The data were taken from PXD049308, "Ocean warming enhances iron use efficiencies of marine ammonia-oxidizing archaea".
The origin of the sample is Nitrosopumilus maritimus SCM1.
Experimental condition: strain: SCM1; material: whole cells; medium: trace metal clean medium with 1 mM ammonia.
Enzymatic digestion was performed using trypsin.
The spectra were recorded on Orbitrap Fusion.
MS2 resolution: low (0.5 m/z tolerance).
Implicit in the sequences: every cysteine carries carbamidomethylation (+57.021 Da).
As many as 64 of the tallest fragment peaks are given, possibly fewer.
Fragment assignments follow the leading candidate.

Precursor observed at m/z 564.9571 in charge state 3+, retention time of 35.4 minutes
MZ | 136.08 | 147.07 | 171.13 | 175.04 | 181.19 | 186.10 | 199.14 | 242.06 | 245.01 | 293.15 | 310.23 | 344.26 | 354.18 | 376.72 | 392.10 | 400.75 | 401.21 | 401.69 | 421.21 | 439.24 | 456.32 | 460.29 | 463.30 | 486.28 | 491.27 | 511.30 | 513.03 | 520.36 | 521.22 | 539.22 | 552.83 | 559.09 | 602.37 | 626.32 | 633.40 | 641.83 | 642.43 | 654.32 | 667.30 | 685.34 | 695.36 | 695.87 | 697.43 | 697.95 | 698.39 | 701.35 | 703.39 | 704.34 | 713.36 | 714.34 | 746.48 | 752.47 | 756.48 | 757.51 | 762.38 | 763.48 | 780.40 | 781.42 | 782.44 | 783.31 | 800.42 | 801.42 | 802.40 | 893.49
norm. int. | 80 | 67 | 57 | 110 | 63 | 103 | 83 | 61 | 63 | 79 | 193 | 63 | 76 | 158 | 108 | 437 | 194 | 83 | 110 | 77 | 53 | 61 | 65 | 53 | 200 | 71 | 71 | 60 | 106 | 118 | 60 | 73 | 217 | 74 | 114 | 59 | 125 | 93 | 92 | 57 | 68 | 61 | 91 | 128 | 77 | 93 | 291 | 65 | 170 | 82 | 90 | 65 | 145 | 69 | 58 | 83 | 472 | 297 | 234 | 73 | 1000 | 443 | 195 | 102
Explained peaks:
y1 147.07
y2 310.23
y3 439.24
y4 602.37
y5 703.39
y6 800.42
y6++ 400.75
b3++ 186.10
b4 486.28
b5 633.40
b6 780.40
b7 893.49
y2-NH3 293.15
y3-H2O 421.21
y5-H2O 685.34
b6-H2O 762.38
Y immonium 136.08
y5 13C 704.34
b6 13C 781.42
y6 13C 801.42
Likeliest peptide: LKEDFFLPTYEYK [0.99]
Error: +2.8 ppm; Bonds covered: 10 of 12; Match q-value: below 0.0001; From protein: Dehydrogenase (Flavoprotein)-like protein (Nmar_0359, A9A471); Protein positions: 134-146; Species: Nitrosopumilus maritimus; Neutral mass: 1691.849 Da; Order taken from the database: L1-E3